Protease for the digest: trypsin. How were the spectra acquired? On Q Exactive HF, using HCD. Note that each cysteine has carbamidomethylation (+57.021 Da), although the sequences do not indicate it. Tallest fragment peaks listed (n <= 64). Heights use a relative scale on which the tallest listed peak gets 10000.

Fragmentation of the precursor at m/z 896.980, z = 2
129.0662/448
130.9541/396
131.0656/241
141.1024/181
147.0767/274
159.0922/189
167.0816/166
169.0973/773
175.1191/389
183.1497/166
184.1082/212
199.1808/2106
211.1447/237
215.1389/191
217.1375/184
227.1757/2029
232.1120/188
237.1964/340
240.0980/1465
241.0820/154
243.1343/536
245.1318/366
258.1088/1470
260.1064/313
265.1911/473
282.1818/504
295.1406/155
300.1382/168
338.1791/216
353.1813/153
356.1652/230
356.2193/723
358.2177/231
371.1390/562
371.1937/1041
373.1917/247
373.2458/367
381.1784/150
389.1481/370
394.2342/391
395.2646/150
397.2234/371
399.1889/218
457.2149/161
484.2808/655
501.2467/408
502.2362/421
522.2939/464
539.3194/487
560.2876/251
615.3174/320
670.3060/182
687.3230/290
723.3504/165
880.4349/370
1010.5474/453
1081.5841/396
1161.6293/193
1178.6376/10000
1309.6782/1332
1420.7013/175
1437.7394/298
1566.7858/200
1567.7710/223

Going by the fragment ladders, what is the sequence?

Converting the precursor at m/z 896.980 (2+) to neutral mass gives 1791.945 Da.

Reading the y ions from the C-terminus, with water plus a proton (19.018) as the start:
y1 175.1191: +156.1013 = R
y2 338.1791: +163.0600 = Y
y3 501.2467: +163.0676 = Y
y4 687.3230: +186.0763 = W
y 1010.5474: +323.2244 = unidentified residues
y 1081.5841: +71.0367 = A
y 1178.6376: +97.0535 = P
y 1309.6782: +131.0406 = M
y 1437.7394: +128.0612 = Q
y 1566.7858: +129.0464 = E
Remainder from the last y ion to MH+: 226.17 = possibly L/I + L/I

From a start of one proton (1.007), the b ions read from the N-terminal end:
b2 227.1757: +226.1684 = possibly L/I + L/I
b3 356.2193: +129.0436 = E
b4 484.2808: +128.0615 = Q
b5 615.3174: +131.0366 = M

From these steps alone: <gap 226.1684>EQMPA<gap 323.2244>WYYR.

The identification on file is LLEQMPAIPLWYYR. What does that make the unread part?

- LL: calculated 226.168, observed 226.1684
- IPL: calculated 323.221, observed 323.2244
Its calculated mass is 1791.938 Da, and the precursor gives 1791.945.

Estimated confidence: high
Peak annotations: 175.12: y1, 338.18: y2, 501.25: y3, 687.32: y4, 1010.55: y7, 1081.58: y8, 1178.64: y9, 1309.68: y10, 1437.74: y11, 1566.79: y12, 227.18: b2, 356.22: b3, 484.28: b4, 615.32: b5, 670.31: y4-17, 880.43: y6-17, 1420.70: y11-17, 199.18: a2, 141.10: int. PA-28, 169.10: int. PA, 183.15: int. IP-28, 211.14: int. IP, 215.14: int. LE-28, 232.11: int. QM-28, 240.10: int. EQ-18, 243.13: int. LE, 258.11: int. EQ, 260.11: int. QM, 282.18: int. PAI, 300.14: int. MPA, 353.18: int. LEQ-18, 371.14: int. EQM-18, 371.19: int. LEQ, 389.15: int. EQM, 395.26: int. AIPL, 397.22: int. PLW, 502.24: int. LEQM, 560.29: int. PLWY, 723.35: int. PLWYY, 159.09: W immonium